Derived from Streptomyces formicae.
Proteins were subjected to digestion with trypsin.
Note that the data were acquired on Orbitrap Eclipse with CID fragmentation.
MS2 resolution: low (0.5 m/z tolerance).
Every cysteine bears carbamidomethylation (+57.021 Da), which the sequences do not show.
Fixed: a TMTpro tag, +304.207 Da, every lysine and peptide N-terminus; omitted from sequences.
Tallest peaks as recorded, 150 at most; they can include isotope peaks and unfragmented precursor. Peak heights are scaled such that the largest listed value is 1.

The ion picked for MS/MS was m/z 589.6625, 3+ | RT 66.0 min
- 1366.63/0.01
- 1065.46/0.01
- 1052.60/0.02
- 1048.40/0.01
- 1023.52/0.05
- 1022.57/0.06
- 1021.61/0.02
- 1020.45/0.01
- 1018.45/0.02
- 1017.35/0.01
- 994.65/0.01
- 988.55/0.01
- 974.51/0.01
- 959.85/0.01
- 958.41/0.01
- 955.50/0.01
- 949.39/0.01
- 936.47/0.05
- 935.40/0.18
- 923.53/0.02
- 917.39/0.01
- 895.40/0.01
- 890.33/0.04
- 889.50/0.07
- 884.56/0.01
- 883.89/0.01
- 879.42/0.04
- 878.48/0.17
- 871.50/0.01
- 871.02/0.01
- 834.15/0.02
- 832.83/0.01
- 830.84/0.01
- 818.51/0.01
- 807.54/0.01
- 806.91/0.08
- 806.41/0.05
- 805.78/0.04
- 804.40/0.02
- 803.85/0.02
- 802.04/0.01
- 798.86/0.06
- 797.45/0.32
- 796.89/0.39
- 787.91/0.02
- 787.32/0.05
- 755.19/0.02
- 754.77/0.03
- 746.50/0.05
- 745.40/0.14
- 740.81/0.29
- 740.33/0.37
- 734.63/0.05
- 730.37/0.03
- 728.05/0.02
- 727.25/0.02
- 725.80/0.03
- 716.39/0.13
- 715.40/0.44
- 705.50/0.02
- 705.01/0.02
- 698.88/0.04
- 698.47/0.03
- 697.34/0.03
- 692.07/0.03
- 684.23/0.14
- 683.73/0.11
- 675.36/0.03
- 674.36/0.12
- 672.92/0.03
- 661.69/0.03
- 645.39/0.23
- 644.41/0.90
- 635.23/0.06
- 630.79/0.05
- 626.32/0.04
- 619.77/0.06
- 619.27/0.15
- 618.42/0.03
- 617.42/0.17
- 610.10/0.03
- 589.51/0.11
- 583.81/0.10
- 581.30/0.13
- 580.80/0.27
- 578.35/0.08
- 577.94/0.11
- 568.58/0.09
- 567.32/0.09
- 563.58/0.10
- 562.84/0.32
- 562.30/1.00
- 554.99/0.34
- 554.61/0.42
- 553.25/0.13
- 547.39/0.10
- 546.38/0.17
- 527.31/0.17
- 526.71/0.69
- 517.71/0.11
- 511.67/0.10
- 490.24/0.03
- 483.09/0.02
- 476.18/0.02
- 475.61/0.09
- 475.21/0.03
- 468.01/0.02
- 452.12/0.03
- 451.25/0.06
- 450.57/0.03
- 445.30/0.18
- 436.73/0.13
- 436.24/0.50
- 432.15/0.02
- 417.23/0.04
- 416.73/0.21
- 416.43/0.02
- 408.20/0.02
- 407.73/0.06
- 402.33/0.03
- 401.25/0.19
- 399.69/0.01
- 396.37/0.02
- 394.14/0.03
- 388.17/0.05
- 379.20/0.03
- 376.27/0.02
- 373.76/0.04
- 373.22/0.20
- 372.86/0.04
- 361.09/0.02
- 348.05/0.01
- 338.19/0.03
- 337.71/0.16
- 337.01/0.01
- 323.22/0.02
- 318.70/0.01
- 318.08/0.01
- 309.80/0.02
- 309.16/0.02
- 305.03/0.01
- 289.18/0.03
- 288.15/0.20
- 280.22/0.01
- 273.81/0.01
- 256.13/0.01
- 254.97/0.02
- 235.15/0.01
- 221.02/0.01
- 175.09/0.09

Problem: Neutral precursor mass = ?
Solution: From (m/z − 1.00728) × 3 we get 1765.966 Da.

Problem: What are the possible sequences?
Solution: AAVAGASGYAGGELLR
P(correct): 99%
Alternative assignments: -

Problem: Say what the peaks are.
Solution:
562.30,b10++
644.41,y6
526.71,b9++
436.24,b8-H2O++
715.40,y7
796.89,b15++
740.33,b14++
645.39,y6 13C
416.73,b7++
373.22,b6++
288.15,y2
401.25,y3
935.40,y9
445.30,b8++
878.48,y8
546.38,b3
617.42,b4
337.71,b5++
619.27,b12++
684.23,b13++
745.40,b6
716.39,y7 13C
553.25,b10-H2O++
674.36,b5
517.71,b9-H2O++
511.67,y10++
583.81,precursor-H2O+++
175.09,y1
889.50,b8
1022.57,y10
936.47,y9 13C
746.50,b6 13C
879.42,y8 13C
626.32,y6-H2O
890.33,b8 13C
402.33,y3 13C
675.36,b5 13C
618.42,b4 13C
1052.60,b9

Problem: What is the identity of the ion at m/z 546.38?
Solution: The annotation at m/z 546.38 is b3, which stands for the first 3 residues (AAV), charge 1+.